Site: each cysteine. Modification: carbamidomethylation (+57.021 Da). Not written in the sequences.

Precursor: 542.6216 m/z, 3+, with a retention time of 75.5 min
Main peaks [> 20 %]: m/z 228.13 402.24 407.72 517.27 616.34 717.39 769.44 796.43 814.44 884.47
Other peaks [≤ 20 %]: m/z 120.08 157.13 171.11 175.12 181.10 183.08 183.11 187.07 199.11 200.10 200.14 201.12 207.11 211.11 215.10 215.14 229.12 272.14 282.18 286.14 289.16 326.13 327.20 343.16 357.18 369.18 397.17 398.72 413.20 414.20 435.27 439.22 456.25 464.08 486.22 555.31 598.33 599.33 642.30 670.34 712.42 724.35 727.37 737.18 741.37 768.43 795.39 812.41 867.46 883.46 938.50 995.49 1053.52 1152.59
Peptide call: LNVEVDAAPTVDLNR
Assignment confidence: 99%
Alternatives: none
Modified residues: none
Elemental formula: C69H116N20O25
Monoisotopic mass: 1624.8420 Da
Precursor mass error: +0.6 ppm
Bond coverage: 13 of 14
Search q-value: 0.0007
Neutral mass: 1624.843 Da
Explained peaks:
internal PT-CO	171.11
y1	175.12
internal PT-H2O	181.10
internal TV-H2O	183.11
internal DA	187.07
internal PT	199.11
a2	200.14
internal TV	201.12
b2-NH3	211.11
internal VD	215.10
b2	228.13
internal VE	229.12
y2-NH3	272.14
internal VDA	286.14
y2	289.16
b3	327.20
internal NVE	343.16
internal VDAA	357.18
y7-H2O(2+)	398.72
y3	402.24
y7(2+)	407.72
internal PTVD	413.20
b4-NH3	439.22
b4	456.25
y4	517.27
b5	555.31
y5-H2O	598.33
y5	616.34
b6	670.34
y6	717.39
b7-NH3	724.35
b7	741.37
b8-NH3	795.39
y7-H2O	796.43
b8	812.41
y7	814.44
y8-H2O	867.46
y9-H2O	938.50
y11-H2O	1152.59

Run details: Sample conditions: strain: C57BL/6J; material: feces; treatment: 20% casein protein diet. Protease: trypsin. Spectra were acquired by HCD fragmentation; the instrument was Q Exactive HF.